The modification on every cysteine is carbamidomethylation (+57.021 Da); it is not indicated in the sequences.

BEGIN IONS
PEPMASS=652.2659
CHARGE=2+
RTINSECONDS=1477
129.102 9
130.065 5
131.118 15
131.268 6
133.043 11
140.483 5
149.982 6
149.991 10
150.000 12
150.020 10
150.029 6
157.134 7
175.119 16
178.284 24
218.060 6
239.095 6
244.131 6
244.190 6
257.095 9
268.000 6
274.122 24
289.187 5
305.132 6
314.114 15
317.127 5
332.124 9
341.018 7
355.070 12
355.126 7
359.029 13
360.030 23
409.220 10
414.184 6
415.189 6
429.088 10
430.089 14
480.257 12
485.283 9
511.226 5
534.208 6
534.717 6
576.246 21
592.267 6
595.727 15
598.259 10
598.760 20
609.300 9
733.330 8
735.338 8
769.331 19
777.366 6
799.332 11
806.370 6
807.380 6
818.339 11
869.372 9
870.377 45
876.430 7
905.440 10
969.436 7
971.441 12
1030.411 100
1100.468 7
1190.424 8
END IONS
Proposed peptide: LCCTCEAAYR
Match probability: 0.99
PTMs: only the fixed ones
Formula: C51H82N16O18S3
Calculated mass: 1302.5155 Da
Explained intensity: 35%
Backbone bonds with an ion: 8 of 9
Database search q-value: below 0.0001
Source protein: Protrudin (ZFYVE27, Q5T4F4)
Taxon: Homo sapiens
Residues whose order the peaks leave open: A8-Y9
Assignments: y8 at 1030.411 | y7 at 870.377 | b2 at 274.122 | y6 at 769.331 | y1 at 175.119 | y9^2 at 595.727 | y4 at 480.257 | C(cam) immonium at 133.043 | y3 at 409.220 | y5 at 609.300

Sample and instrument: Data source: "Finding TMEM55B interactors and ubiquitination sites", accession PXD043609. Material from Homo sapiens was analysed. The protease here was trypsin. Note that the data were acquired on Orbitrap Fusion Lumos with HCD fragmentation.